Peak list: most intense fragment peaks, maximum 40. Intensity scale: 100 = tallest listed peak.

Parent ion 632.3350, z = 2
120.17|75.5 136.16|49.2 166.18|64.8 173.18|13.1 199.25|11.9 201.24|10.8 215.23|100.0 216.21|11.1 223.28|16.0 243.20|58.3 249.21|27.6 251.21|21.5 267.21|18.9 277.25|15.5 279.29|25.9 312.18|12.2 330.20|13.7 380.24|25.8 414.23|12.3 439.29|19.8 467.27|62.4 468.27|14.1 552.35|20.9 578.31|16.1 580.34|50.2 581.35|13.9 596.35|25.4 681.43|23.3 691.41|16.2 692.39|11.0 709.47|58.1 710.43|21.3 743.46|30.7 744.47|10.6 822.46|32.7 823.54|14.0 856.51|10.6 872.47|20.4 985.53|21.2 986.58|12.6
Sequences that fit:
  IESLEHIYLF (firm)
Modifications: none
Intensity explained: 55%
Bonds covered: 6 of 9
Source protein: Small ribosomal subunit protein uS5 (409326, A0A7M7R3A6)
Residues: 66-75
Organism: Apis mellifera
Neutral mass: 1262.655 Da
Termini: one end was not made by the enzyme
Peaks accounted for:
mz,ion
166.18,y1
279.29,y2
243.20,b2
330.20,b3
709.47,b6
822.46,b7
985.53,b8
312.18,b3-H2O
691.41,b6-H2O
215.23,a2
681.43,a6
120.17,imm F
136.16,imm Y
710.43,b6 isotope
823.54,b7 isotope
986.58,b8 isotope

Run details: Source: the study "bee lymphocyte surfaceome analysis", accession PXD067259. This sample is of Apis mellifera origin. Conditions of this sample: material: hemocytes; extract: cell-surface tryptic shaving peptides. Protein cleavage by trypsin. Spectra from Orbitrap Exploris 240, fragmentation method HCD. Fragment m/z values are accurate only to about 0.5.